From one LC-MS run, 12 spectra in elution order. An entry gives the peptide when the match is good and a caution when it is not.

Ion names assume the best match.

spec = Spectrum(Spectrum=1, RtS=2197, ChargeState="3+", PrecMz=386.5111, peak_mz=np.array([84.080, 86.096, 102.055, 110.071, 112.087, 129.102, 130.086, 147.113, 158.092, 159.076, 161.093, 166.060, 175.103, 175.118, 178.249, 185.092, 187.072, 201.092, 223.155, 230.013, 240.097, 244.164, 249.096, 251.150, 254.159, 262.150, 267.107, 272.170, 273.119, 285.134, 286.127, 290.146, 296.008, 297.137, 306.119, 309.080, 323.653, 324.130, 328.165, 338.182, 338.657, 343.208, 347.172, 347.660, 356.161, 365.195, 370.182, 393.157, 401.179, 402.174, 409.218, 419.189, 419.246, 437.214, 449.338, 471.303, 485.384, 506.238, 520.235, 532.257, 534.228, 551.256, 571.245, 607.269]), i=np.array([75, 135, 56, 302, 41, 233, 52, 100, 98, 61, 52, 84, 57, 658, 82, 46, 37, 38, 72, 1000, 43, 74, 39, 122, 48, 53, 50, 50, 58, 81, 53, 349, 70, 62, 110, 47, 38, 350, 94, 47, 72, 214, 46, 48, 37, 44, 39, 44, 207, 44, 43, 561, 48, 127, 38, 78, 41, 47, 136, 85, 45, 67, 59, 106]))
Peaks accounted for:
- 175.118: y(1) +R
- 290.146: y(2) +D
- 419.189: y(3) +E
- 520.235: y(4) +T
- 607.269: y(5) +S
- 187.072: b(2) +GE
- 324.130: b(3) +H
- 437.214: b(4) +I
- 551.256: b(5) +N
- 158.092: y(1)-NH3
- 273.119: y(2)-NH3
- 401.179: y(3)-H2O
- 201.092: y(3)-H2O²⁺
- 306.119: b(3)-H2O
- 534.228: b(5)-NH3
- 159.076: a(2)
- 409.218: a(4)
- 223.155: int(HI-CO)
- 249.096: int(EH-H2O)
- 251.150: int(HI)
- 267.107: int(EH)
- 365.195: int(HIN)
- 86.096: L/I immonium
- 102.055: E immonium
- 110.071: H immonium
- 112.087: R-NH3 immonium
Best hit: GEHINSTEDR
Match confidence: secure
Other candidates: none

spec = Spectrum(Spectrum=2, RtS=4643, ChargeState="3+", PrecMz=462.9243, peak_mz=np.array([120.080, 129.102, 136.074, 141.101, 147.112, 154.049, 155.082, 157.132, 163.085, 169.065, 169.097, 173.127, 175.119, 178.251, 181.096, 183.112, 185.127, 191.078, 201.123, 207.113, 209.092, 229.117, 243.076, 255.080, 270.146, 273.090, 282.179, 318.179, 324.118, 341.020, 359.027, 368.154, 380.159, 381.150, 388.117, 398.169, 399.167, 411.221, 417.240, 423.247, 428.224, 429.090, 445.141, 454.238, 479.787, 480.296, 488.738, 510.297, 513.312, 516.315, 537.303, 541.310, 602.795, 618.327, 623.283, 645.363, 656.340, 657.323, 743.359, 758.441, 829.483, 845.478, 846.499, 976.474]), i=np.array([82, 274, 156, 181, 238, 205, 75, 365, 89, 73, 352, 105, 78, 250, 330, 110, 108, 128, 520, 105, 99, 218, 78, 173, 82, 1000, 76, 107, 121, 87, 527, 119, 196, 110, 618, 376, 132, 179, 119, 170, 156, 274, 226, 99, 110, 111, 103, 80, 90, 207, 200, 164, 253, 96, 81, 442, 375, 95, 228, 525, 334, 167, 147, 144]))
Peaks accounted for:
- 147.112: y(1) +K
- 516.315: y(4) +NVR
- 645.363: y(5) +E
- 758.441: y(6) +I
- 845.478: y(7) +S
- 423.247: y(7)²⁺
- 479.787: y(8)²⁺ +L
- 537.303: y(9)²⁺ +D
- 129.102: y(1)-H2O
Best hit: EALDLSIENVRK
Match confidence: probable
Other candidates: none

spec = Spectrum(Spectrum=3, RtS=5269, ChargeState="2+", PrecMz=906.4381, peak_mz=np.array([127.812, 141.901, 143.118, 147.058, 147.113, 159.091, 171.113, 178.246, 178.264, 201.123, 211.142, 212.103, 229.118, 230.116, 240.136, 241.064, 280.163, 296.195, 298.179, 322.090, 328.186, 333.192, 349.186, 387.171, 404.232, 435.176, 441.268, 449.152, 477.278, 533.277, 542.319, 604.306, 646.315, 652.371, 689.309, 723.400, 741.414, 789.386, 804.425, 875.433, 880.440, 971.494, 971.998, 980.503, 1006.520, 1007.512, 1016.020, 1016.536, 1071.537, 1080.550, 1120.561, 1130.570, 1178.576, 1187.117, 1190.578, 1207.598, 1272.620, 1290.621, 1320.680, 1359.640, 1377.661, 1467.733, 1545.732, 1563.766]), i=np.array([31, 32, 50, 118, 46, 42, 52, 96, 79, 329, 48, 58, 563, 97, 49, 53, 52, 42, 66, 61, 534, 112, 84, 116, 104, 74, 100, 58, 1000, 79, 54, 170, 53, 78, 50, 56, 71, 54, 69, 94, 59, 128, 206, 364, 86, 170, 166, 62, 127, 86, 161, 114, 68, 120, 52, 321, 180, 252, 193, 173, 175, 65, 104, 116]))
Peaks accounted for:
- 147.113: y(1) +K
- 333.192: y(2) +W
- 404.232: y(3) +A
- 533.277: y(4) +E
- 604.306: y(5) +A
- 804.425: y(7) +SI
- 1006.520: y(9) +TT
- 1120.561: y(10) +N
- 1207.598: y(11) +S
- 1320.680: y(12) +L
- 1467.733: y(13) +M[+15.9949]
- 171.113: b(2) +AV
- 143.118: a(2)
- 159.091: W immonium
Best hit: AVC[+71.0371]M[+15.9949]LSNTTSIAEAWK
Match confidence: probable
Other candidates: none

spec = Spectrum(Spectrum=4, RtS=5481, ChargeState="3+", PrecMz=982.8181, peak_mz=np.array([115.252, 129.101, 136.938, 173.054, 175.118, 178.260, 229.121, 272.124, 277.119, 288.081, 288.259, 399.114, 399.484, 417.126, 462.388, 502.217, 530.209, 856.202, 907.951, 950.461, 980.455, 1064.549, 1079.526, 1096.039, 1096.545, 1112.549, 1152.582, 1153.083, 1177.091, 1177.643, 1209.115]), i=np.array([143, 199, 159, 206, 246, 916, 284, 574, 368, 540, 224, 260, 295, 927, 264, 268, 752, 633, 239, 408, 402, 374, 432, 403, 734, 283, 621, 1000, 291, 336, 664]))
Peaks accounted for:
- 175.118: y(1) +R
- 980.455: y(8)
- 1079.526: y(9) +V
- 1096.039: y(19)²⁺
- 1152.582: y(20)²⁺ +I
- 1209.115: y(21)²⁺ +I
- 173.054: b(2) +DG
- 288.081: b(3) +D
- 417.126: b(4) +E
- 530.209: b(5) +I
- 399.114: b(4)-H2O
- 502.217: a(5)
- 229.121: int(ID)
- 1096.545: y(19)²⁺ 13C
- 1153.083: y(20)²⁺ 13C
Best hit: DGDEIIIDADNNKIDLLVSDKEM(+15.99)AQR
Match confidence: probable
Other candidates: none

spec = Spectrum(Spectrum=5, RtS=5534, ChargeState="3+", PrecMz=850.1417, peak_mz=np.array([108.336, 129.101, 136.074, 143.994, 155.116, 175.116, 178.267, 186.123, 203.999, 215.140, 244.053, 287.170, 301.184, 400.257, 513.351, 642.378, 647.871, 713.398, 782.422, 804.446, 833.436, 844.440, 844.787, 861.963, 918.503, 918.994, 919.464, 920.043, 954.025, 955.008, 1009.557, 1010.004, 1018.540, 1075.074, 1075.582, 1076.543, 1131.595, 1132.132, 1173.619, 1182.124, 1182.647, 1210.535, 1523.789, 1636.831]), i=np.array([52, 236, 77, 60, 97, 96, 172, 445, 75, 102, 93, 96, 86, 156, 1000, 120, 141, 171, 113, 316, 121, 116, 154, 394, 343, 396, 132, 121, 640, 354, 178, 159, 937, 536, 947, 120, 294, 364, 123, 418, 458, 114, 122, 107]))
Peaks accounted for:
- 175.116: y(1) +R
- 513.351: y(4) +KPL
- 647.871: y(11)²⁺
- 804.446: y(14)²⁺ +AIE
- 918.503: y(16)²⁺ +ID
- 954.025: y(17)²⁺ +A
- 1075.074: y(19)²⁺ +LE
- 186.123: b(2) +GK
- 287.170: b(3) +T
- 400.257: b(4) +L
- 642.378: b(6) +LE
- 861.963: b(16)²⁺
- 1018.540: b(19)²⁺ +PTD
- 1009.557: y(18)-H2O²⁺
- 1173.619: y(21)-NH3²⁺
- 1010.004: b(19)-NH3²⁺
- 215.140: int(TL)
- 1075.582: y(19)²⁺ 13C
Best hit: GKTLLEAIDAIEQPSRPTDKPLR
Match confidence: probable
Other candidates: none

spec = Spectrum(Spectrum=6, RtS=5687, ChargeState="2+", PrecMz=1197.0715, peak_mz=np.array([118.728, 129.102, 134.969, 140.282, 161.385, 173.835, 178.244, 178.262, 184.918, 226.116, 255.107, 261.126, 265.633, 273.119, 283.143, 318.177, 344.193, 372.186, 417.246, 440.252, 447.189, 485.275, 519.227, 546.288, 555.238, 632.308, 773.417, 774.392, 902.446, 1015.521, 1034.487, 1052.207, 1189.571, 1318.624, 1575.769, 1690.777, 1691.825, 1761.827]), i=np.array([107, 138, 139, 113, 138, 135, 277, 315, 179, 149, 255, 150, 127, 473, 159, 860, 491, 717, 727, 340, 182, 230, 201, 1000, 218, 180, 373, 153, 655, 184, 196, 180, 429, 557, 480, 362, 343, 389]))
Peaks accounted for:
- 318.177: y(3) +GNK
- 417.246: y(4) +V
- 546.288: y(5) +E
- 773.417: y(7) +NI
- 902.446: y(8) +E
- 1189.571: y(10) +C[+71.0371]I
- 1318.624: y(11) +E
- 1575.769: y(14) +GSI
- 1690.777: y(15) +D
- 1761.827: y(16) +A
- 273.119: b(3) +GTN
- 372.186: b(4) +V
- 485.275: b(5) +L
- 632.308: b(6) +M[+15.9949]
- 129.102: y(1)-H2O
- 255.107: b(3)-H2O
- 344.193: a(4)
- 261.126: int(LM[+15.9949])
- 447.189: int(LM[+15.9949]AD)
Best hit: GTNVLM[+15.9949]ADGSIEC[+71.0371]IENIEVGNK
Match confidence: probable
Other candidates: none

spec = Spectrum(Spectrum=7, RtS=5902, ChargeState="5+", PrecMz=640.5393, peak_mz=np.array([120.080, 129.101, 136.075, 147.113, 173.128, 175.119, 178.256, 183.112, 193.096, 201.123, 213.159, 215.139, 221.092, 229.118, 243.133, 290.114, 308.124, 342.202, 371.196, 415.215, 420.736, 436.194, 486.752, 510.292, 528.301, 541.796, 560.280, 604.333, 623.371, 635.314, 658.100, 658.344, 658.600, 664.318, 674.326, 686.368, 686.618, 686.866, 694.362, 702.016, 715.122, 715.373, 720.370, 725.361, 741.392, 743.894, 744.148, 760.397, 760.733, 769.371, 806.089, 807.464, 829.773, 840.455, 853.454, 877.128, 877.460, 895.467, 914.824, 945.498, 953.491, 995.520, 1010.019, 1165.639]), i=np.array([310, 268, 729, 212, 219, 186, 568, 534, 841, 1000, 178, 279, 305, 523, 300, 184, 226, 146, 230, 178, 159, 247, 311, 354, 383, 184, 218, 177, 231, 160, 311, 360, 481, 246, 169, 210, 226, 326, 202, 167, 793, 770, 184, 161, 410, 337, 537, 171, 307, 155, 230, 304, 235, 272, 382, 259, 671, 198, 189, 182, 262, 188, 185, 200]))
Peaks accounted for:
- 147.113: y(1) +K
- 604.333: y(5)
- 741.392: y(6) +H
- 371.196: y(6)²⁺
- 840.455: y(7) +V
- 420.736: y(7)²⁺
- 541.796: y(9)²⁺ +EI
- 720.370: y(12)²⁺ +ELD
- 760.397: y(20)³⁺
- 806.089: y(21)³⁺ +H
- 829.773: y(22)³⁺ +A
- 853.454: y(23)³⁺ +A
- 877.128: y(24)³⁺ +A
- 914.824: y(25)³⁺ +I
- 229.118: b(2) +EV
- 342.202: b(3) +L
- 129.101: y(1)-H2O
- 769.371: y(13)-NH3²⁺
- 201.123: a(2)
- 760.733: y(20)³⁺ 13C
- 877.460: y(24)³⁺ 13C
Best hit: EVLDIAAAHVRPGITTDELDEIVHNETIK
Match confidence: secure
Other candidates: none

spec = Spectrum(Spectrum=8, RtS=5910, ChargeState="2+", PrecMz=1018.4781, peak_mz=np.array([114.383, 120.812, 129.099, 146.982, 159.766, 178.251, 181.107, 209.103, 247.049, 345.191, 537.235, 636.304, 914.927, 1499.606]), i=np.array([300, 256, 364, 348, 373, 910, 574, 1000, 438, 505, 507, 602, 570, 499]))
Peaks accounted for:
- 537.235: y(4)
- 636.304: y(5) +V
- 209.103: b(2) +HA
- 181.107: a(2)
Best hit: HAPM(+15.99)ISDEIYNIVM(+15.99)ENK
Match confidence: uncertain
Other candidates: none

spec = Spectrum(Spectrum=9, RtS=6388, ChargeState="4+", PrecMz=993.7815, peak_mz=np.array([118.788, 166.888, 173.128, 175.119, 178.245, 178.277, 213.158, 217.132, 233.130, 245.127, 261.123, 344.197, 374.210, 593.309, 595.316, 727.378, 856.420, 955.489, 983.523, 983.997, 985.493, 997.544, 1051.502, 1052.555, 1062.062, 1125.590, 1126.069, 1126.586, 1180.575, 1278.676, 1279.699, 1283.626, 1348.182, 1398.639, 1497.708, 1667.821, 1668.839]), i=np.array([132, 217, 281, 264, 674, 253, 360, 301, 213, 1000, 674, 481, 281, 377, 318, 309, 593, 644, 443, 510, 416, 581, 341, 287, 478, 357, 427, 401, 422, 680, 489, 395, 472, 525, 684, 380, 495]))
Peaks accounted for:
- 175.119: y(1) +R
- 727.378: y(6)
- 856.420: y(7) +E
- 955.489: y(8) +V
- 1283.626: y(11) +NDV
- 1398.639: y(12) +D
- 1497.708: y(13) +V
- 1667.821: y(15) +GI
- 213.158: b(2) +VL
- 997.544: b(11)
Best hit: VLVVGAGGLGC[+71.0371]PALPYLAGAGVGQIGIVDNDVVETSNLHR
Match confidence: probable
Other candidates: none

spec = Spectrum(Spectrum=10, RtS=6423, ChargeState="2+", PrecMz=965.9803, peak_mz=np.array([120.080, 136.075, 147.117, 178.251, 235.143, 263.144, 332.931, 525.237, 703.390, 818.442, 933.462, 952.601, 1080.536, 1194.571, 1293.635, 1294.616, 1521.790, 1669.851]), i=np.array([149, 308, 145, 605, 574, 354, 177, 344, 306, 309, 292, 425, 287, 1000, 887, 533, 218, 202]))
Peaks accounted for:
- 818.442: y(7)
- 933.462: y(8) +D
- 1080.536: y(9) +F
- 1194.571: y(10) +N
- 1293.635: y(11) +V
- 263.144: b(2) +YV
- 525.237: b(4) +FD
- 235.143: a(2)
- 120.080: F immonium
- 136.075: Y immonium
Best hit: YVFDIVNFDDSNTLIR
Match confidence: probable
Other candidates: none

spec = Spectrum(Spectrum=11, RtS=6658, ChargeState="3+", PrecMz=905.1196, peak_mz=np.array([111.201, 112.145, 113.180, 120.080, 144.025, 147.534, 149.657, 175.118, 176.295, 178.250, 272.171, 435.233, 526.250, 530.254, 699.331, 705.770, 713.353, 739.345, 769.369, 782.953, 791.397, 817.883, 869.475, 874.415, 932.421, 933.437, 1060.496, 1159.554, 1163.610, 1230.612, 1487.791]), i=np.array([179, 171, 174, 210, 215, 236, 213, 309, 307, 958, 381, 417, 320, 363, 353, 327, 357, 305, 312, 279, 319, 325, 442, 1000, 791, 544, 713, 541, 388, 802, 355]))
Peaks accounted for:
- 175.118: y(1) +R
- 526.250: y(4) +MGY
- 769.369: y(7) +ATA
- 932.421: y(8) +Y
- 1060.496: y(9) +Q
- 1159.554: y(10) +V
- 1230.612: y(11) +A
- 713.353: b(7)
Best hit: AGDWVAISGAAGGLGSLAVQYATAMGYR
Match confidence: probable
Other candidates: none

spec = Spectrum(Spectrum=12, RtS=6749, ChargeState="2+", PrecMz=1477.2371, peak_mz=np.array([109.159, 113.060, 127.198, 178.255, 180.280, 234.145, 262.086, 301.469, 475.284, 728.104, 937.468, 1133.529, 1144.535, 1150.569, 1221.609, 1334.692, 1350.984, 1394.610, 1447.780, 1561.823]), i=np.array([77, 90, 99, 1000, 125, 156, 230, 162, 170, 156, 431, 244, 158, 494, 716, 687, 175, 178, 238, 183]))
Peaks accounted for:
- 234.145: y(2) +SK
- 475.284: y(5) +AGI
- 937.468: y(9)
- 1150.569: y(12) +GGV
- 1221.609: y(13) +A
- 1334.692: y(14) +I
- 1447.780: y(15) +I
- 262.086: b(2) +NM[+15.9949]
Best hit: NM[+15.9949]ITGTSQADC[+71.0371]AILIIAGGVGEFEAGISK
Match confidence: probable
Other candidates: none

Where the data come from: The sample: organism: Saccharomyces cerevisiae. The protein sample was treated with trypsin for digestion. Note that fragmentation was by HCD.